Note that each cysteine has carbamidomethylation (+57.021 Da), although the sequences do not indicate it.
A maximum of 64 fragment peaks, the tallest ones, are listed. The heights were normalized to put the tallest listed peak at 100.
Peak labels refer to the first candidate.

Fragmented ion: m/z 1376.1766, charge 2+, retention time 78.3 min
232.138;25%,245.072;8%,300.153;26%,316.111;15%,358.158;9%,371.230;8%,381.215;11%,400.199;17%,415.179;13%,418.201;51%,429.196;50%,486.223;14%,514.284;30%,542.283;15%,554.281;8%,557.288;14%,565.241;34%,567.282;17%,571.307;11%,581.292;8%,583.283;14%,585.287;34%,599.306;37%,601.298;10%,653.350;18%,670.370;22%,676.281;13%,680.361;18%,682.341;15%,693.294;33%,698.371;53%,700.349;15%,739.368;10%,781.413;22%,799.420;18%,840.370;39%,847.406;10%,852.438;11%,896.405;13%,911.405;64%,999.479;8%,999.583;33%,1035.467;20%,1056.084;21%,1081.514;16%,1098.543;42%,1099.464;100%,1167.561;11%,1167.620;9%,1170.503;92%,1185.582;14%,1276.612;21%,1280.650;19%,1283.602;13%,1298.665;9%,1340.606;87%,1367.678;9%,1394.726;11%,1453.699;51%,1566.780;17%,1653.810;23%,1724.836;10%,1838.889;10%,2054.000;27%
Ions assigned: y(2) (232.14) | y(4) (418.20) | y(5) (565.24) | y(6) (693.29) | y(7) (840.37) | y(8) (911.41) | y(10) (1099.46) | y(11) (1170.50) | y(12) (1283.60) | y(13) (1340.61) | y(14) (1453.70) | y(15) (1566.78) | y(16) (1653.81) | y(17) (1724.84) | y(18) (1838.89) | y(20) (2054.00) | b(3) (300.15) | b(4) (429.20) | b(5) (542.28) | b(6) (599.31) | b(7) (698.37) | b(8) (799.42) | b(11) (1098.54) | b(12) (1185.58) | b(13) (1298.67) | y(4)-H2O (400.20) | y(6)-NH3 (676.28) | y(8)-CH4SO (847.41) | y(10)-CH4SO (1035.47) | y(13)-CH4SO (1276.61) | b(6)-H2O (581.29) | b(7)-H2O (680.36) | b(8)-H2O (781.41) | b(11)-NH3 (1081.51) | b(12)-H2O (1167.56) | b(13)-H2O (1280.65) | b(14)-NH3 (1394.73) | a(5) (514.28) | a(6) (571.31) | prec-NH3++ (1367.68) | int(DEL) (358.16) | int(LGVT) (371.23)
Possible sequences:
  LADELGVTNNASILGLAGMAFQM(+15.99)GEGR: firm
Mods: oxidation on M23
Formula: C116H191N33O40S2
Error: +0.7 ppm
Explained intensity: 78%
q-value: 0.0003
Species: Pseudomonas phage
Residues the ladder does not order: L1-D3, G18-M19, G24-E25, G26-R27

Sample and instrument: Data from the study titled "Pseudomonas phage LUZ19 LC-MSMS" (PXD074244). Sample origin: Pseudomonas phage LUZ19. Proteomic characterisation of purified virions of the lytic Pseudomonas aeruginosa phage LUZ19, done alongside cryo-electron microscopy of the virion structure and cryo-electron tomography of its attachment to host cells. A single sample was analysed to identify the virion proteins. SDT buffer lysis (SDS, DTT, 95°C), FASP trypsin digestion; nanoLC on Acclaim PepMap C18 (100 min gradient) with Impact II QTOF, CaptiveSpray nanoBooster, data-dependent CID MS/MS. Proteins were subjected to digestion with trypsin. Spectra from impact II.